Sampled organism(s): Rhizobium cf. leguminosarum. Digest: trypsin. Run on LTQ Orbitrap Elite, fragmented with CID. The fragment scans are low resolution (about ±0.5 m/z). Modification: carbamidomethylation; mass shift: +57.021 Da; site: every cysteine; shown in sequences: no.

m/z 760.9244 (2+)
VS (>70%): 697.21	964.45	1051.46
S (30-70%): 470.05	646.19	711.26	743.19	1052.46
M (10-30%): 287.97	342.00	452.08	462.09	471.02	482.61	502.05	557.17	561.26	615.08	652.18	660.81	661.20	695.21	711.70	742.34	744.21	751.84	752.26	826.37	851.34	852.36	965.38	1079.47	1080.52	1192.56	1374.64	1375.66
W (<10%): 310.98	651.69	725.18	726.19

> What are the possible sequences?
- VTQLDIRPQPPEK (firm, 99%)

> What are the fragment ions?
310.98 → b3-18
452.08 → y4-18
470.05 → y4
471.02 → y4 13C
482.61 → y8^2
557.17 → b5
660.81 → y11^2
695.21 → y6
711.26 → y12^2
751.84 → precursor-18^2
826.37 → b7
851.34 → y7
852.36 → y7 13C
964.45 → y8
965.38 → y8 13C
1051.46 → b9
1052.46 → b9 13C
1079.47 → y9
1080.52 → y9 13C
1192.56 → y10
1374.64 → b12
1375.66 → b12 13C